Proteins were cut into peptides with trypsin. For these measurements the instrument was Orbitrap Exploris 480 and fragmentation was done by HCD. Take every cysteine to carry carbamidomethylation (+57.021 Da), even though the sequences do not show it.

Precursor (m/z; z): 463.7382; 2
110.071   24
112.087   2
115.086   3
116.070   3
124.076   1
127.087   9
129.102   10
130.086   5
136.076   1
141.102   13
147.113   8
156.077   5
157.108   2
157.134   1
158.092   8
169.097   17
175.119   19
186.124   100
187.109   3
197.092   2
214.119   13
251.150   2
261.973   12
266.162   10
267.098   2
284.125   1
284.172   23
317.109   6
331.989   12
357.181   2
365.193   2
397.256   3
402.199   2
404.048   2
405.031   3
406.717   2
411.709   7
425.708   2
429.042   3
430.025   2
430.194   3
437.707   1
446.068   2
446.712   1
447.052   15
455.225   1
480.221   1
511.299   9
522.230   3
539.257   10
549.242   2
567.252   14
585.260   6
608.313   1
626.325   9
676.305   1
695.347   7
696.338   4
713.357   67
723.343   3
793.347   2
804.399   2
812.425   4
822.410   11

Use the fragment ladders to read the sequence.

The 2+ precursor at m/z 463.7382 corresponds to a neutral mass of 925.462 Da.

Here is the y series, read from the C-terminus and starting from water plus a proton (19.018):
y1 147.113: +128.095 = K
y2 284.172: +137.059 = H
y3 397.256: +113.084 = L/I
y4 511.299: +114.043 = N
y5 626.325: +115.026 = D
y6 713.357: +87.032 = S
y7 812.425: +99.068 = V
Delta mass, final y ion to intact peptide (MH+): 114.04 = N

Result: NVSDNLHK, 925.462 Da (calculated). Note that the steps do not separate L from I.

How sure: confident, 99%
Fragment matches: {"110.07": "Imm-H", "129.10": "y1-H2O+", "130.09": "y1-NH3+", "147.11": "y1+", "169.10": "int(VS-H2O)", "186.12": "a2+", "187.11": "int(VS)", "197.09": "b2-NH3+", "214.12": "b2+", "251.15": "int(LH)", "266.16": "y2-H2O+", "284.13": "b3-NH3+", "284.17": "y2+", "317.11": "int(SDN)", "357.18": "y6++", "365.19": "int(NLH)", "397.26": "y3+", "406.72": "y7++", "430.19": "int(SDNL)", "455.23": "parent-NH3++", "480.22": "int(DNLH)", "511.30": "y4+", "608.31": "y5-H2O+", "626.33": "y5+", "695.35": "y6-H2O+", "713.36": "y6+", "812.43": "y7+"}